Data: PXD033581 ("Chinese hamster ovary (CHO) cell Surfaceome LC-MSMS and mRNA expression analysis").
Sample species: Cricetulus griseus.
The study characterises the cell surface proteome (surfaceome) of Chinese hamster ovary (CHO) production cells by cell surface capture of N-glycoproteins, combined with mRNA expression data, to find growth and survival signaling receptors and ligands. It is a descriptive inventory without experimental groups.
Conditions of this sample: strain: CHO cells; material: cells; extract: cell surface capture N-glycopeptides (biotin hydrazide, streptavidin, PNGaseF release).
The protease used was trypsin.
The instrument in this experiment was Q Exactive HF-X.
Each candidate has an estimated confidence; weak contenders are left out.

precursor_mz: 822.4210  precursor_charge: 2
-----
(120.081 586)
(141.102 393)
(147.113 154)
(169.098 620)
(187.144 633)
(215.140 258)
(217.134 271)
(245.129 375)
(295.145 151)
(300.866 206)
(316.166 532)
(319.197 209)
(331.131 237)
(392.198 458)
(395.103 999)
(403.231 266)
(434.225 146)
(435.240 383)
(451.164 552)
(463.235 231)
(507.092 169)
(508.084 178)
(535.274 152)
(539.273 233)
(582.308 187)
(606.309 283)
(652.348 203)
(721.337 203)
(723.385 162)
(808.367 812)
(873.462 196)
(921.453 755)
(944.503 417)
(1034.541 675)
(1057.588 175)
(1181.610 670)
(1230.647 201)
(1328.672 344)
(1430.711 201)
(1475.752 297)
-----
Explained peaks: 147.113 y(1), 319.197 y(3), 434.225 y(4), 535.274 y(5), 606.309 y(6), 721.337 y(7), 808.367 y(8), 921.453 y(9), 1034.541 y(10), 1181.610 y(11), 1328.672 y(12), 1475.752 y(13), 169.098 b(2), 316.166 b(3), 463.235 b(4), 723.385 b(6), 582.308 y(11)-H2O²⁺, 141.102 a(2), 435.240 a(4), 217.134 internal PF-CO, 245.129 internal PF, 295.145 internal FF, 392.198 internal PFF, 652.348 internal PFFFL, 120.081 F immonium
Top candidate: APFFFLLSN[Deamidated]ATDATK [secure]
PTMs: deamidation on N9
Formula: C78H114N16O23
Theoretical neutral mass: 1642.8243 Da
Precursor mass error: +1.9 ppm
Explained intensity: 65%
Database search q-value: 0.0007
Measured neutral mass: 1642.827 Da
Order not shown by the fragments: A1-P2, A13-T14